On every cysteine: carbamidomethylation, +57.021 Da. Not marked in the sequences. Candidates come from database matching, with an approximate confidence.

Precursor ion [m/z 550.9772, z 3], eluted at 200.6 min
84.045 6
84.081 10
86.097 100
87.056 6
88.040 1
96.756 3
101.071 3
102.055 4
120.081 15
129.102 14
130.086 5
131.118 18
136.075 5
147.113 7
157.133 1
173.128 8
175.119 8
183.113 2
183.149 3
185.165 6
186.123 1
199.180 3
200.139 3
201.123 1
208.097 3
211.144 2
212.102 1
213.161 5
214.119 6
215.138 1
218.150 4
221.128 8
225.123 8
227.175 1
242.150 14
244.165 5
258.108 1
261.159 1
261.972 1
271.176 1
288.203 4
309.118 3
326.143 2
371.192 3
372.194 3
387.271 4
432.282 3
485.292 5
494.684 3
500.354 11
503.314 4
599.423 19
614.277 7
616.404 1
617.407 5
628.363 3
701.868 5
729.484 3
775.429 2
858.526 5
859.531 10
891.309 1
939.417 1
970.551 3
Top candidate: KTDGPDPNNIVLVLR
Confidence: firm, 99%
Next best: none found
Elemental formula: C72H123N21O23 | Error: -0.2 ppm | Share of listed intensity explained: 43%
Ion assignments: 84.081 K-NH3 immonium | 86.097 L/I immonium | 87.056 N immonium | 88.040 D immonium | 175.119 y1 | 271.176 y2-NH3 | 288.203 y2 | 326.143 internal PNN | 387.271 y3 | 500.354 y4 | 599.423 y5 | 614.277 b6 | 939.417 b9
Looks chimeric with: LQELLATIAK [z=2] - 147.113 y1 | 218.150 y2 | 242.150 b2 | 371.192 b3 | 432.282 y4 | 503.314 y5 | 616.404 y6 | 729.484 y7 | 858.526 y8

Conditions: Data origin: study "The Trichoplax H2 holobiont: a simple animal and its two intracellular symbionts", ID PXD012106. The sample was obtained from Trichoplax sp. H2. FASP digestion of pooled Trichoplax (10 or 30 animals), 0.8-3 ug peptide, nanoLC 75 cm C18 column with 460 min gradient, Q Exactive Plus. The peptides result from digestion with trypsin. Tandem mass spectra were obtained by HCD.